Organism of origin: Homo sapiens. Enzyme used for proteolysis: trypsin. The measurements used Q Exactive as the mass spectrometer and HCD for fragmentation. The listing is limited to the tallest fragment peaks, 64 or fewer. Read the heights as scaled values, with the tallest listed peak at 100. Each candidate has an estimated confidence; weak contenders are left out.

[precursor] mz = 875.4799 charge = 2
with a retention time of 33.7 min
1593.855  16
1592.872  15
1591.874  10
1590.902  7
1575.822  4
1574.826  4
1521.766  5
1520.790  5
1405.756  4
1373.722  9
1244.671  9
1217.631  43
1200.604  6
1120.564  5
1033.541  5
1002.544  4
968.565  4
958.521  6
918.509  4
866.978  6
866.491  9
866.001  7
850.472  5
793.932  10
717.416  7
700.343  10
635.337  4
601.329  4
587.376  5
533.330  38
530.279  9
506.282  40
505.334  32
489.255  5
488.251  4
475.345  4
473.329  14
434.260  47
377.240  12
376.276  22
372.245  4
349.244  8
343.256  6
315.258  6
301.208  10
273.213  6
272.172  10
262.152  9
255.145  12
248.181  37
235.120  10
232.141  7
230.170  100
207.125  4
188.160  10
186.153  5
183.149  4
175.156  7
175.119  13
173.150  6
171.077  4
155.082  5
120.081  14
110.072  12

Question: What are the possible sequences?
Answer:
* (+229.16)-FGVPSPSTLEPHPR - confident

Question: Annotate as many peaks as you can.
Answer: y1 175.12 | y2 272.17 | y4 506.28 | y5 635.34 | y9 1033.54 | y10 1120.56 | y11 1217.63 | y13 1373.72 | b1 377.24 | b2 434.26 | b3 533.33 | b5 717.42 | b8 1002.54 | b10 1244.67 | b13 1575.82 | y2-NH3 255.15 | y4-NH3 489.26 | y11-NH3 1200.60 | a1 349.24 | a3 505.33 | precursor-NH3^2 866.98 | internal-PH-CO 207.13 | internal-PH 235.12 | imm. H 110.07 | imm. F 120.08 | tag ion 230.17

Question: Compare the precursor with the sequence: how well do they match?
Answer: Theoretical m/z 875.4779; mass error +2.3 ppm.

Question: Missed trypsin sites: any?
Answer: The peptide contains none.

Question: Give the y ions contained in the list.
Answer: y1, y2, y4, y5, y9, y10, y11 and y13.